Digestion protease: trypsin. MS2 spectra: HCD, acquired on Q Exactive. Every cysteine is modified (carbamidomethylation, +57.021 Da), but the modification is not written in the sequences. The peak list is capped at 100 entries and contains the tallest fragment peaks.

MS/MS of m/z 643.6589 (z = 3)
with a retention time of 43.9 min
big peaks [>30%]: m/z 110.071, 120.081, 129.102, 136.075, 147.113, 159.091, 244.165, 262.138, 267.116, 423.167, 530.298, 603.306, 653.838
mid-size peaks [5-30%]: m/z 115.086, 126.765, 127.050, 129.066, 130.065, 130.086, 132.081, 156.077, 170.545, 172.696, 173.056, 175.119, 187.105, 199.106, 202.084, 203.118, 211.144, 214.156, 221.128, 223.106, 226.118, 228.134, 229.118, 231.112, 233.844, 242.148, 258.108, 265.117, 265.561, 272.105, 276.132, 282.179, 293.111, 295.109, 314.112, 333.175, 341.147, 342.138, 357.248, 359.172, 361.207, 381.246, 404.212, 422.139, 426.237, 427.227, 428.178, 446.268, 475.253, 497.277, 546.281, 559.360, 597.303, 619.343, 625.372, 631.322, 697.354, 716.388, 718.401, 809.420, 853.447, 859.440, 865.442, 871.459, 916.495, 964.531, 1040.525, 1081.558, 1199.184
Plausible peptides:
  M(ox)FQLSPQDIHLGAAAADK	very strong
Modifications: oxidation on M1
Theoretical neutral mass: 1927.9462 Da
Mass error: +4.5 ppm
Bonds covered: 14 of 17
Matched peaks: 110.071 = imm(H), 120.081 = imm(F), 129.102 = y1-H2O, 130.086 = y1-NH3, 147.113 = y1, 231.112 = b2-CH4SO, 242.148 = internal LGA, 258.108 = internal AAD, 262.138 = y2, 267.116 = a2, 295.109 = b2, 333.175 = y3, 341.147 = internal PQD, 359.172 = b3-CH4SO, 404.212 = y4, 423.167 = b3, 427.227 = y9²⁺, 428.178 = internal SPQD, 475.253 = y5, 546.281 = y6, 603.306 = y7, 653.838 = y13²⁺, 697.354 = y14²⁺, 716.388 = y8, 853.447 = y9, 1081.558 = y11